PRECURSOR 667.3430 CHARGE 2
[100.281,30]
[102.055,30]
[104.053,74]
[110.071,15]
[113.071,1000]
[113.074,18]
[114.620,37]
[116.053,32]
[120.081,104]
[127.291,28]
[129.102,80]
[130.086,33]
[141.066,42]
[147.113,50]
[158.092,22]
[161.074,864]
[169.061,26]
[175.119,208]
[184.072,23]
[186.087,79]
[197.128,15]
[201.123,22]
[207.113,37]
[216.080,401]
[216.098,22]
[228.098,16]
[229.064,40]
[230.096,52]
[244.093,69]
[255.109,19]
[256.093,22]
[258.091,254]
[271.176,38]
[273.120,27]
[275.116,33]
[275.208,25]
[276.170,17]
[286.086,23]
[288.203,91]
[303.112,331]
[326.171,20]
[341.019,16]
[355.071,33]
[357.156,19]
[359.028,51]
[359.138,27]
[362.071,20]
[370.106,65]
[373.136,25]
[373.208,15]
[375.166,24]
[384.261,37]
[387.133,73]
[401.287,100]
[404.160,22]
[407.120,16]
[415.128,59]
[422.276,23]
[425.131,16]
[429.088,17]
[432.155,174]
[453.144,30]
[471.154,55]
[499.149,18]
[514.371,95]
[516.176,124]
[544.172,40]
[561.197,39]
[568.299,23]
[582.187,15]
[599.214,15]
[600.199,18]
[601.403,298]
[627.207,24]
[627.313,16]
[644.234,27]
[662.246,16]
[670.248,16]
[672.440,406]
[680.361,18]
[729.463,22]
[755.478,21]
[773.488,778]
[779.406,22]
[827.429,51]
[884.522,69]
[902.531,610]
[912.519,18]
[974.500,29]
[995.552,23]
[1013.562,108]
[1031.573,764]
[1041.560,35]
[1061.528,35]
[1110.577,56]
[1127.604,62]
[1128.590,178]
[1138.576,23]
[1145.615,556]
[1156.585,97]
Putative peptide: [Carbamidomethyl]-MNEETASLLLR, 85% or none of these, 15%
Modified residues: carbamidomethylation on the N-terminus; Chemical formula: C55H96N16O20S; Error: +0.5 ppm; Share of listed intensity explained: 63%; Neutral mass: 1332.671 Da; Residues whose order the peaks leave open: none
Peak labels:
  102.055 imm(E)
  104.053 imm(M)
  158.092 y1-NH3
  161.074 a1
  175.119 y1
  201.123 SL internal
  216.098 NE-CO internal
  244.093 NE internal
  271.176 y2-NH3
  275.116 a2
  286.086 b2-NH3
  288.203 y2
  303.112 b2
  373.136 NEE internal
  373.208 TASL internal
  384.261 y3-NH3
  401.287 y3
  404.160 a3
  415.128 b3-NH3
  432.155 b3
  514.371 y4
  544.172 b4-NH3
  561.197 b4
  601.403 y5
  644.234 b5-H2O
  662.246 b5
  672.440 y6
  755.478 y7-H2O
  773.488 y7
  884.522 y8-H2O
  902.531 y8
  1013.562 y9-H2O
  1031.573 y9
  1127.604 y10-H2O
  1128.590 y10-NH3
  1145.615 y10

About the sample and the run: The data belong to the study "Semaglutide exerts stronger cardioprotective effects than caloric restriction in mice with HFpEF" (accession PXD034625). The sample derives from Mus musculus. Conditions of this sample: material: blood plasma. enzyme=trypsin. Method used for fragmentation: HCD.